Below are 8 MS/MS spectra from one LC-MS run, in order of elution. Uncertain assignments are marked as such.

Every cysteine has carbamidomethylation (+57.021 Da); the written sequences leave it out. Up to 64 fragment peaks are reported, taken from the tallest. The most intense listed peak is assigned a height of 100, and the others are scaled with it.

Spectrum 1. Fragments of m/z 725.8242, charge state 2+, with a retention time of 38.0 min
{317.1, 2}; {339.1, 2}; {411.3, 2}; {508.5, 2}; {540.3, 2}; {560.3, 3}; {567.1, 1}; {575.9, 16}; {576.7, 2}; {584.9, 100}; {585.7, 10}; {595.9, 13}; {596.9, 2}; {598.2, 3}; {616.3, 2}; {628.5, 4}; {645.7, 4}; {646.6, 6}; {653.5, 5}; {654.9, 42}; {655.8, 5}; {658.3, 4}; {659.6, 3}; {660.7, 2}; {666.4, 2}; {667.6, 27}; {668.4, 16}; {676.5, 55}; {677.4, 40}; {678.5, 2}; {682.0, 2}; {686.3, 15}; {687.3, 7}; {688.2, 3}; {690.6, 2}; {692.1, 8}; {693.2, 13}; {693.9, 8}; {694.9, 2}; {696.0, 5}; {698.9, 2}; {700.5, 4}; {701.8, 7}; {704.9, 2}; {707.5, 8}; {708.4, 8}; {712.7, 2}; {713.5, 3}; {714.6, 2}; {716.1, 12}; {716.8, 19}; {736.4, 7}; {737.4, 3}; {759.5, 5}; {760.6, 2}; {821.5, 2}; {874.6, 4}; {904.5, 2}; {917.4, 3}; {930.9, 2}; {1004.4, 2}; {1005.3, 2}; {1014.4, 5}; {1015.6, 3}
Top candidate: TT[Phospho]PGPGTAQAGDAAR
Match confidence: 0.65
Lower-ranked matches: T[Phospho]TPGPGTAQAGDAAR (prob. 0.25)
The doubt is over which residue is modified.
Fragment matches for the leading candidate: y3 (317.1) | b4-H3PO4 (339.1) | y6 (560.3) | y13-H2O 2+ (575.9) | y13 2+ (584.9) | precursor-H3PO4 2+ (676.5) | b7 (692.1) | precursor-H2O 2+ (716.8) | y10 (917.4) | y11 (1014.4) | y11 isotope (1015.6)

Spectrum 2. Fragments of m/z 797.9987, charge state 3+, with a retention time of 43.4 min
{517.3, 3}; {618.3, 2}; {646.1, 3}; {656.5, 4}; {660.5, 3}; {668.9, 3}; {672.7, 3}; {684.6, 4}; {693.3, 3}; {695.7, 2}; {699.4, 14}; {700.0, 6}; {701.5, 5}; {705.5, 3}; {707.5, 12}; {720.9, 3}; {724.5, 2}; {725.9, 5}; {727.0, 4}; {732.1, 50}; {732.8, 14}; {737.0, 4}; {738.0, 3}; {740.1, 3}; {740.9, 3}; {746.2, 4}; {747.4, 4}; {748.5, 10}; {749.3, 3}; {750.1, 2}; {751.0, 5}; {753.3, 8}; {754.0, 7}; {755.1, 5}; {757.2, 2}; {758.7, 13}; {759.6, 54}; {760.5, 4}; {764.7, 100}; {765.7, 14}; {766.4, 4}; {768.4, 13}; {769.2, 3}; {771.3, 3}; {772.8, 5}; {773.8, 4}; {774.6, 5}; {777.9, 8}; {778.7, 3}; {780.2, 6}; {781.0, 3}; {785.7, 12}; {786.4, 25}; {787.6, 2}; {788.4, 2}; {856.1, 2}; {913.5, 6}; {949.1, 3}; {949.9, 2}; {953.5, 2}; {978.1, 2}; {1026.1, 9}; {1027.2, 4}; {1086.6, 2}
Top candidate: SSS[Phospho]PGAGGGHSTSTSTS[Phospho]PATTLQR
Match confidence: 0.35
Lower-ranked matches: S[Phospho]SSPGAGGGHSTSTSTS[Phospho]PATTLQR (prob. 0.20); SS[Phospho]SPGAGGGHSTSTSTS[Phospho]PATTLQR (prob. 0.10)
The doubt is over which residue is modified.
Fragment matches for the leading candidate: y4 (517.3) | y5 (618.3) | y14 2+ (759.6) | y7-H2O (768.4) | y7-H2O isotope (769.2) | y7 (786.4) | y8 (953.5) | y21 2+ (1026.1)

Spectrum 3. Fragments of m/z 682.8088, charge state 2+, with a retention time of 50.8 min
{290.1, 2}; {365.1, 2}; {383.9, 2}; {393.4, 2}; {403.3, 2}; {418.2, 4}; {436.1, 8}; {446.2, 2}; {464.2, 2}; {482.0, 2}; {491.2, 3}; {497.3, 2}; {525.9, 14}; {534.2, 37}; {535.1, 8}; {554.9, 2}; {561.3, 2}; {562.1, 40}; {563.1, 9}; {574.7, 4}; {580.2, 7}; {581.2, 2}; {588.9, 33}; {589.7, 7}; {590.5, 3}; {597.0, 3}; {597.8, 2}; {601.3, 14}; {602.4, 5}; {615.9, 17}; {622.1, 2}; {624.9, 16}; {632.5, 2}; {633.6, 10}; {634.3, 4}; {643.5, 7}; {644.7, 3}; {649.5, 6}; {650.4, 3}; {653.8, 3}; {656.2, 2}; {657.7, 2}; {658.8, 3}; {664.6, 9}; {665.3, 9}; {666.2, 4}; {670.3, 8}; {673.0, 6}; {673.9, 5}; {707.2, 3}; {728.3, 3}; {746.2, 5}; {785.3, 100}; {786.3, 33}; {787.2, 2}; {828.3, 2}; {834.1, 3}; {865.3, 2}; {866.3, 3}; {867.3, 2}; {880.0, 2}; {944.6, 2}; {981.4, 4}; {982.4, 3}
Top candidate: ESS[Phospho]PVPSPTLDR
Match confidence: 0.95
Lower-ranked matches: none
Theoretical neutral mass: 1363.6021 Da | Order taken from the database: E1-S3, P4-V5, P6-S7, P8-T9, L10-R12
Fragment matches: y3 (403.3) | y10-H3PO4 2+ (525.9) | b5-H2O (562.1) | b5-H2O isotope (563.1) | b5 (580.2) | b5 isotope (581.2) | y5 (601.3) | y5 isotope (602.4) | precursor-H3PO4 2+ (633.6) | y6-H2O (670.3) | b7-H2O (746.2) | y7 (785.3) | y7 isotope (786.3) | y9 (981.4) | y9 isotope (982.4)

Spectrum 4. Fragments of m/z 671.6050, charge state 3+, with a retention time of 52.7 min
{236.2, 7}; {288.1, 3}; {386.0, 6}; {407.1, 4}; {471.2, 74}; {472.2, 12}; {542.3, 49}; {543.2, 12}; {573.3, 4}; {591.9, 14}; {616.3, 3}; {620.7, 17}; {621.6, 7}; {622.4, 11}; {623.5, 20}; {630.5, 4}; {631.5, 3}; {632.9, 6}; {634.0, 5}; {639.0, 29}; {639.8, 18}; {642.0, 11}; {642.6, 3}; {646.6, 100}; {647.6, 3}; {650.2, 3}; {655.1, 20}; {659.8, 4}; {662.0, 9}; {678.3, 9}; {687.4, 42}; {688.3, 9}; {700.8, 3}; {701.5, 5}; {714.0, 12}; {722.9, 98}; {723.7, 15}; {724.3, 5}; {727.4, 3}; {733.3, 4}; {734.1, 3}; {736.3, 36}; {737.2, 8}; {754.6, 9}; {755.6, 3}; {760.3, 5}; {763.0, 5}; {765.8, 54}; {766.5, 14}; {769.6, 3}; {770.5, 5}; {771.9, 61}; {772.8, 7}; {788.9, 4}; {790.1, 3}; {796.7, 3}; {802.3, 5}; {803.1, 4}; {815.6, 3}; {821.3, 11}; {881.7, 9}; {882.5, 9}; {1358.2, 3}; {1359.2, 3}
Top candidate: HS[Phospho]SLPTES[Phospho]DEDIAPAQR
Match confidence: 0.30
Lower-ranked matches: HSS[Phospho]LPTES[Phospho]DEDIAPAQR (prob. 0.30); HSSLPT[Phospho]ES[Phospho]DEDIAPAQR (prob. 0.15); HS[Phospho]SLPT[Phospho]ESDEDIAPAQR (prob. 0.05)
The doubt is over which residue is modified.
Fragment matches for the leading candidate: y4 2+ (236.2) | b4-H3PO4 (407.1) | y4 (471.2) | y4 isotope (472.2) | y5 (542.3) | y5 isotope (543.2) | b10-H3PO4 2+ (573.3) | b10 2+ (622.4) | precursor-H3PO4 3+ (639.0) | b12-H3PO4 2+ (687.4) | b13-H3PO4 2+ (722.9) | b12-H2O 2+ (727.4) | b12 2+ (736.3) | y13 2+ (754.6) | y7 (770.5) | b13 2+ (771.9) | b11 (1358.2) | b11 isotope (1359.2)

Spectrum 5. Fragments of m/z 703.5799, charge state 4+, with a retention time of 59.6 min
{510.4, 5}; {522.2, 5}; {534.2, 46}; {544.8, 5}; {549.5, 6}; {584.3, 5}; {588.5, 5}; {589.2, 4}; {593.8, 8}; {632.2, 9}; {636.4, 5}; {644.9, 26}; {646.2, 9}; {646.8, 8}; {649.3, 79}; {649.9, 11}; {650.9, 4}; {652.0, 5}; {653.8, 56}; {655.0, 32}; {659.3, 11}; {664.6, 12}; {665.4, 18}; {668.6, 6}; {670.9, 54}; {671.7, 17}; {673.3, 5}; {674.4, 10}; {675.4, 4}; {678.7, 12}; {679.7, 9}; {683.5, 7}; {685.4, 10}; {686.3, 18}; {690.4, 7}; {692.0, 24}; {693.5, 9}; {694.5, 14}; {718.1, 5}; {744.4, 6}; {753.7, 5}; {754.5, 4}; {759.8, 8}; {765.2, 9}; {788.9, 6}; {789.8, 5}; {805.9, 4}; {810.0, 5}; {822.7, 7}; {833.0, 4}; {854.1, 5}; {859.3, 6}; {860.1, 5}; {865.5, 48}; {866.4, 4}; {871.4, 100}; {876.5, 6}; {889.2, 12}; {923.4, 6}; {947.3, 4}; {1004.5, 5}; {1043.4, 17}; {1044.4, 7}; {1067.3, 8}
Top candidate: TVPAT[Phospho]PPRTGS[Phospho]PLTVATGNDQAATEAK
Match confidence: 0.25
Lower-ranked matches: T[Phospho]VPATPPRTGS[Phospho]PLTVATGNDQAATEAK (prob. 0.10); TVPATPPRTGS[Phospho]PLT[Phospho]VATGNDQAATEAK (prob. 0.10); T[Phospho]VPAT[Phospho]PPRTGSPLTVATGNDQAATEAK (prob. 0.05)
The doubt is over which residue is modified.
Fragment matches for the leading candidate: b7 (744.4) | b16 2+ (854.1) | y25 3+ (871.4) | y10 (1004.5)

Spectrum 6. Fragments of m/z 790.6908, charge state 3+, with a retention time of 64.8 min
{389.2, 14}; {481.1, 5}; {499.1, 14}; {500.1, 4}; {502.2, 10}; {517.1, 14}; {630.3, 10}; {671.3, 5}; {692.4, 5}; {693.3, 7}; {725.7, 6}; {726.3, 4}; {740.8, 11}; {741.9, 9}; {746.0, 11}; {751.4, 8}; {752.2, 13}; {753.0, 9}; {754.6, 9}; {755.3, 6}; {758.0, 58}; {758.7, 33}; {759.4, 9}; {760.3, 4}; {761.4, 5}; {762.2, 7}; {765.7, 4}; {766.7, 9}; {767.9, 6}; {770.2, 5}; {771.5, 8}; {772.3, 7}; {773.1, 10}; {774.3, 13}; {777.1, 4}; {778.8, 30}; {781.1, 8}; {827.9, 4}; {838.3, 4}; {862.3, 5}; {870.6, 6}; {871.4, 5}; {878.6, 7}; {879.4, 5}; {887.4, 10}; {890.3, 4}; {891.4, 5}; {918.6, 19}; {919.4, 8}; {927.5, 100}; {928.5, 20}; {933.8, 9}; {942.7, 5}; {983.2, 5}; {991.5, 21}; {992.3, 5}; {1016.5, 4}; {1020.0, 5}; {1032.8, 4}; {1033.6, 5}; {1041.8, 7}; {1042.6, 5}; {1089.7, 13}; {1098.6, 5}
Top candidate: ETTGGAPTM[Oxidation]S[Phospho]PDLEQEQLTIR
Match confidence: 0.95
Lower-ranked matches: none
Theoretical neutral mass: 2369.0458 Da | Order taken from the database: E1-T3, G4-A6, P7-M9, P11-L13, T19-R21
Fragment matches: y3 (389.2) | b6-H2O (499.1) | b6-H2O isotope (500.1) | y4 (502.2) | b6 (517.1) | y5 (630.3) | y11 2+ (671.3) | b14-H3PO4 2+ (693.3) | y12-H2O 2+ (746.0) | y12 2+ (754.6) | precursor-H3PO4 3+ (758.0) | y6 (759.4) | y6 isotope (760.3) | b9 (862.3) | y7 (887.4) | y15-H2O 2+ (918.6) | y15 2+ (927.5) | y17 2+ or b18 2+ (991.5) | y8 (1016.5) | y18 2+ (1020.0)

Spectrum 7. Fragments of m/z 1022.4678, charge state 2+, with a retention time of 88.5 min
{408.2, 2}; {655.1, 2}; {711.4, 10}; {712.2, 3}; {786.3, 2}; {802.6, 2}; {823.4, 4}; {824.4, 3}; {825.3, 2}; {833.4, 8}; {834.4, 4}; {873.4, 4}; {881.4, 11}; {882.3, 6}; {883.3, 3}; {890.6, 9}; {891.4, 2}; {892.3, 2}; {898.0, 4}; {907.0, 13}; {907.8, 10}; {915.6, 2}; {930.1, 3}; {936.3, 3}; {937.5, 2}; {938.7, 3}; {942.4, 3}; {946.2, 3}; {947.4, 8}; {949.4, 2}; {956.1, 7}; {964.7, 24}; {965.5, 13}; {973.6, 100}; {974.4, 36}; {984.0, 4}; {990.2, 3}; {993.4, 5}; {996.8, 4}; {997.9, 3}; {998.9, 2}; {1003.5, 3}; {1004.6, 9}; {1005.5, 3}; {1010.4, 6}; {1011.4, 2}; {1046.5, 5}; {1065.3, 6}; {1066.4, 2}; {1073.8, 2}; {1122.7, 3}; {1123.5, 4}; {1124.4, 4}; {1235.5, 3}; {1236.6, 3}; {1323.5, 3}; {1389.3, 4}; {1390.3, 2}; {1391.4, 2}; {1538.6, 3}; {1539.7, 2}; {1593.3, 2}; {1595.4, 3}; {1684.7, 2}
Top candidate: S[Phospho]PPSGSQSLLEGIMTASSSK
Match confidence: 0.98
Lower-ranked matches: none
Theoretical neutral mass: 2042.9232 Da | Order taken from the database: S1-P2, P3-L9, G12-I13, M14-K20
Fragment matches: y7 (711.4) | y7 isotope (712.2) | b9-H3PO4 (823.4) | y9 (881.4) | y9 isotope (882.3) | y18 2+ (890.6) | b10-H3PO4 (936.3) | b10-H3PO4 isotope (937.5) | precursor-H3PO4 2+ (973.6) | y10-NH3 (993.4) | y10 (1010.4) | y10 isotope (1011.4) | b11-H3PO4 (1065.3) | b11-H3PO4 isotope (1066.4) | b12-H3PO4 (1122.7) | y11 (1123.5) | b13-H3PO4 (1235.5)

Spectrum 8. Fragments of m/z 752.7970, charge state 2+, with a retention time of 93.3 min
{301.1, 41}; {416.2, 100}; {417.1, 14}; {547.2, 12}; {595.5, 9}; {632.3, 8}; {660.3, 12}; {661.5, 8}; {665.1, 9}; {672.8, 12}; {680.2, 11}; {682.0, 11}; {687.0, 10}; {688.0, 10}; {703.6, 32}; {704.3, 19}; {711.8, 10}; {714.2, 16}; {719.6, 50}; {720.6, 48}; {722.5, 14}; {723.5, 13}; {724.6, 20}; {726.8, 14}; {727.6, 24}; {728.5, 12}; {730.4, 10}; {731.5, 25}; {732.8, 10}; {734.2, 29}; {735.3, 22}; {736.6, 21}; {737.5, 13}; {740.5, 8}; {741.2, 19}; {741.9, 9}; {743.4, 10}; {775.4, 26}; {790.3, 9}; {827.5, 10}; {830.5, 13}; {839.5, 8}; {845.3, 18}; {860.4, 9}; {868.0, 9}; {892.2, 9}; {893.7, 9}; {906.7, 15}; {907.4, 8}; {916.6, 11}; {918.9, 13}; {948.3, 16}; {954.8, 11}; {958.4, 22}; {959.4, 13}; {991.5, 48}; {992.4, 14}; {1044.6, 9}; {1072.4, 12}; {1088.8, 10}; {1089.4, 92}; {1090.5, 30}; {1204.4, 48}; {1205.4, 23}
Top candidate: MFGS[Phospho]NLDLMDPGQ
Match confidence: 0.90
Lower-ranked matches: none
Theoretical neutral mass: 1503.5775 Da | Order taken from the database: M1-L6, P11-Q13
Fragment matches: y3 (301.1) | y4 (416.2) | y4 isotope (417.1) | y5 (547.2) | b6-H3PO4 (632.3) | y6 (660.3) | precursor-H3PO4 2+ (703.6) | b6 (730.4) | y7 (775.4) | b7 (845.3) | b8-H3PO4 (860.4) | b8 (958.4) | b8 isotope (959.4) | b9-H3PO4 (991.5) | b9-H3PO4 isotope (992.4) | b9-NH3 (1072.4) | b9 (1089.4) | b9 isotope (1090.5) | b10 (1204.4) | b10 isotope (1205.4)

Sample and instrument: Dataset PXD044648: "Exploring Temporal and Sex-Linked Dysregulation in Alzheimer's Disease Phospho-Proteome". Taxonomy: Mus musculus. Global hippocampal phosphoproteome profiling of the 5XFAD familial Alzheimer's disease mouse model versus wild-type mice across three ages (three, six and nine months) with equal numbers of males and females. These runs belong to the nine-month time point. Sample details: material: hippocampus; time: 9 months of age; extract: TiO2-enriched phosphopeptides. Peptides were produced with trypsin as the protease. Acquired on LTQ Orbitrap Elite with CID. Fragment m/z values are accurate only to about 0.5.